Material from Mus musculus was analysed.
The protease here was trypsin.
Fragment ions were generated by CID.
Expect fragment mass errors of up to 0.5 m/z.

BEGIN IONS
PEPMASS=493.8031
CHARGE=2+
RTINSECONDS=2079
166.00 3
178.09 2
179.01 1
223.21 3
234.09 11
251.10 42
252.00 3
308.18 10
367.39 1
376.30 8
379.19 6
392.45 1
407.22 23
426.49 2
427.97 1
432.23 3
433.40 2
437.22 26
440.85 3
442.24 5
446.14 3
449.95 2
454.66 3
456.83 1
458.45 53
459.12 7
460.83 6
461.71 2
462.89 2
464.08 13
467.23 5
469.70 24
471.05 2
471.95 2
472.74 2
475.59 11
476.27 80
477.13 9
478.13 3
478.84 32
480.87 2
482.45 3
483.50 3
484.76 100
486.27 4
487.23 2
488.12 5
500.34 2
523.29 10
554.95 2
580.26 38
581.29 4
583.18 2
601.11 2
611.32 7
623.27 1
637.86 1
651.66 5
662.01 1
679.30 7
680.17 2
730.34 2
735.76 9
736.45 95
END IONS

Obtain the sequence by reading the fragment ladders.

The precursor has m/z 493.8031 and charge 2+, which gives a neutral mass of 985.592 Da.

Take water plus a proton (19.018) as the start and read the y series from the C-terminus:
y1 376.30: +357.28 = K(+229.16)
y2 523.29: +146.99 = F
y3 580.26: +56.97 = G
y 736.45: +156.19 = possibly R, or G + V
Subtract the last y ion from the whole peptide (MH+): 250.15 = possibly H + L/I, or S + Y

b series, N-terminal end first, starting from the mass of a proton (1.007):
b2 251.10: +250.09 = possibly H + L/I, or S + Y
b3 308.18: +57.08 = G
b4 407.22: +99.04 = V
b5 464.08: +56.86 = G
b6 611.32: +147.24 = F
Beyond the last b ion, up to the whole peptide (MH+, less water): 357.27 = K(+229.16)

The steps fix {250.09}GVGFK[+229.1629], where a mass stands for residues that they leave open.

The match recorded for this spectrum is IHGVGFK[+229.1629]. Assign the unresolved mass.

250.09 = IH (calculated 250.143)
Its calculated mass is 985.591 Da, and the precursor gives 985.592.

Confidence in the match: 99%
Annotated peaks: 484.76: precursor-H2O++, 736.45: y5, 251.10: b2, 580.26: y3, 437.22: y6++, 407.22: b4, 464.08: b5, 234.09: b2-NH3, 523.29: y2, 308.18: b3, 376.30: y1, 611.32: b6, 379.19: a4, 581.29: y3 isotope, 223.21: a2, 446.14: b5-H2O